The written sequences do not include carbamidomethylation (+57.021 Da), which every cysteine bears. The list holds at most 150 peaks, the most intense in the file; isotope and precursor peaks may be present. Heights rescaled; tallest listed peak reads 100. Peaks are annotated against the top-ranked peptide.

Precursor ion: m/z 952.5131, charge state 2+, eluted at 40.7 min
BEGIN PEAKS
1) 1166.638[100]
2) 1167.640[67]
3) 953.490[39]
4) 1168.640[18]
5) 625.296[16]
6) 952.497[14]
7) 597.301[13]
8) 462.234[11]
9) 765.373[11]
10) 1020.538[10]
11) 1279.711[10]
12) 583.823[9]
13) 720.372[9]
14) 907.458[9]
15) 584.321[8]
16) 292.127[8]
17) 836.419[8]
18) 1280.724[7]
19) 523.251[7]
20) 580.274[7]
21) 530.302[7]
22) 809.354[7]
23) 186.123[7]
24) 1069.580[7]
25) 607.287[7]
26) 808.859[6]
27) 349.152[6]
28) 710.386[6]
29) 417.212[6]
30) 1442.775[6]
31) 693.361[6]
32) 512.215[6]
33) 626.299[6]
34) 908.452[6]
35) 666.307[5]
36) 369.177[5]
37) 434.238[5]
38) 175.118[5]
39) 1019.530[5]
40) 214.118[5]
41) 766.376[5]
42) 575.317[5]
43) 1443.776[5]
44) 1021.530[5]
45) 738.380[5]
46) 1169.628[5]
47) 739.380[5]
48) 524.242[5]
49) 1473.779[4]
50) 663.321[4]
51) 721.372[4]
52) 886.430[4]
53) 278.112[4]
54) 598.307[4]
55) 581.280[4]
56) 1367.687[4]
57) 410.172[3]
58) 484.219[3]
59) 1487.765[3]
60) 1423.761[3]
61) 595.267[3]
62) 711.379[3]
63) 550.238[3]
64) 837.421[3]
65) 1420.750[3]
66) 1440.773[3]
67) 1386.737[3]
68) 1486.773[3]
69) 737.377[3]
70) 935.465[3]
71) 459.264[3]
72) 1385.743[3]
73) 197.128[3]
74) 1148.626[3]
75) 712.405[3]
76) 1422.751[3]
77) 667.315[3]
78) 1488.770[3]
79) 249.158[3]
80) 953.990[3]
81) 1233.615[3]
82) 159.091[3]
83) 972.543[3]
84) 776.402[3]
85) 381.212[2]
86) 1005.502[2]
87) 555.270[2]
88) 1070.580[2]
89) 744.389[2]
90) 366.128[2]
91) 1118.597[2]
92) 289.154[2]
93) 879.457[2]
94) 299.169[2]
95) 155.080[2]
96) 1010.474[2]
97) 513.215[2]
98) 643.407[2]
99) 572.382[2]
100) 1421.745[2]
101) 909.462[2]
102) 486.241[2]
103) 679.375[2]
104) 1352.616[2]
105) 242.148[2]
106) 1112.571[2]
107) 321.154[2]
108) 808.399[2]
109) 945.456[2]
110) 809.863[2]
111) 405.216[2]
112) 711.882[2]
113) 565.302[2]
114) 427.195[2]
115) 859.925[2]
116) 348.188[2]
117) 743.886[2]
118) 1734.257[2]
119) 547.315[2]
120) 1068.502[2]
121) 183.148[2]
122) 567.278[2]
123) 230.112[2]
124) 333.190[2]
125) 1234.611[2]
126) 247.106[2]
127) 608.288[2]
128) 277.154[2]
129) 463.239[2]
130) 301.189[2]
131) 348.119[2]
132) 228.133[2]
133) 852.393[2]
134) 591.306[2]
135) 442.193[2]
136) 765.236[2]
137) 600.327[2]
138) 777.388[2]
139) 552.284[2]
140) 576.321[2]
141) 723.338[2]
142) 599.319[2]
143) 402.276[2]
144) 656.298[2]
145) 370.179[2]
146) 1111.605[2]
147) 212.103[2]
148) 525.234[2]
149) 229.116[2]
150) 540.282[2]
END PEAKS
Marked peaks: 402.276 is y4, 572.382 is y6, 643.407 is y7, 972.543 is y10, 1069.580 is y11, 1166.638 is y12, 583.823 is y12^2, 1279.711 is y13, 1442.775 is y14, 462.234 is b5, 625.296 is b6, 738.380 is b7, 1148.626 is y12-18, 575.317 is y12-17^2, 607.287 is b6-18, 720.372 is b7-18, 434.238 is a5, 597.301 is a6, 710.386 is a7, 242.148 is int. AAV, 278.112 is int. GYG, 292.127 is int. YGA, 348.188 is int. AYI, 349.152 is int. GYGA, 595.267 is int. PPAEEA, 463.239 is b5+i, 584.321 is y12^2+i, 598.307 is a6+i, 608.288 is b6-18+i, 626.299 is b6+i, 721.372 is b7-18+i, 739.380 is b7+i, 1070.580 is y11+i, 1167.640 is y12+i, 1168.640 is y12+2i, 1280.724 is y13+i, 1443.776 is y14+i
Top candidate: LGYGAYIPPAEEAAVAALK
Confidence in the match: 0.90
Modified residues: none
Calculated mass: 1903.0091 Da
Precursor error: +1.3 ppm
Bonds covered: 8 of 18
Protein match: Elongation factor 1-gamma 2-like isoform X1 (LOC107766924, A0A1S3XN07)
Neutral mass: 1903.012 Da
Stretches of unproven order: L1-A5, A10-E12, A14-V15, A16-K19

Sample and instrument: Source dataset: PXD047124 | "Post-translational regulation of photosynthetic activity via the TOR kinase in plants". The sample material stems from Nicotiana benthamiana. Recorded for this sample: material: leaf; treatment: biotin labelling; time: 30 min; extract: streptavidin enrichment of biotinylated proteins. Cleavage enzyme: trypsin. The peptide ions were fragmented by HCD; the mass spectrometer was Q Exactive.